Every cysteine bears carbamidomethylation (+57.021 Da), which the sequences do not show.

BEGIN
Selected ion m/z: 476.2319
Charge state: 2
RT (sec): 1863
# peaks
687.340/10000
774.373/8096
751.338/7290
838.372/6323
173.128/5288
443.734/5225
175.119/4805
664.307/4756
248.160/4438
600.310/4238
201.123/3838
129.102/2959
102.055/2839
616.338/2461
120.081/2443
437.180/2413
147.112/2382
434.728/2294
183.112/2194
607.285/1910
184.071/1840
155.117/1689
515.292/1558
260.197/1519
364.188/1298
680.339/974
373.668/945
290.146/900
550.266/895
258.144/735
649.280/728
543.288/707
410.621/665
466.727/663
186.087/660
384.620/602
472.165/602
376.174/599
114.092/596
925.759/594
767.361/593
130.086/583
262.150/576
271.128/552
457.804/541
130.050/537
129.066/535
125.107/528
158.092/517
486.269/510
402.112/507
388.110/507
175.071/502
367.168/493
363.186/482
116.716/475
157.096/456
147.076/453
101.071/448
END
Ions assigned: y1 +R (175.12); y2 +D (290.15); y3 +M(+15.99) (437.18); y4 +I (550.27); y5 +G (607.29); y6 +G (664.31); y7 +S (751.34); y7 2+ (376.17); y8 +S (838.37); b2 +LS (201.12); y1-NH3 (158.09); y4-CH4SO (486.27); y5-CH4SO (543.29); y6-CH4SO (600.31); y7-CH4SO (687.34); y7-H2O 2+ (367.17); y8-CH4SO (774.37); b2-H2O (183.11); a2 (173.13)
Potential peptides: {"LSSGGIM(+15.99)DR": "secure, 99%"}
Calculated mass: 950.4491 Da | Precursor error: +0.1 ppm | Explained intensity: 57% | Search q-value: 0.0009 | From protein: Protocadherin Fat 4 (FAT4, A0A2B4T2G2) | Taxon: Stylophora pistillata | Neutral mass: 950.449 Da | Order not shown by the fragments: none

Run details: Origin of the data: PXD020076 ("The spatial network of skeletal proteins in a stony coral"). Species sampled: Stylophora pistillata. Recorded for this sample: material: skeleton (cleaned skeletal powder); treatment: BS3 cross-linking; extract: EDTA-soluble skeletal organic matrix. Digestion protease: trypsin. For these measurements the instrument was Q Exactive HF.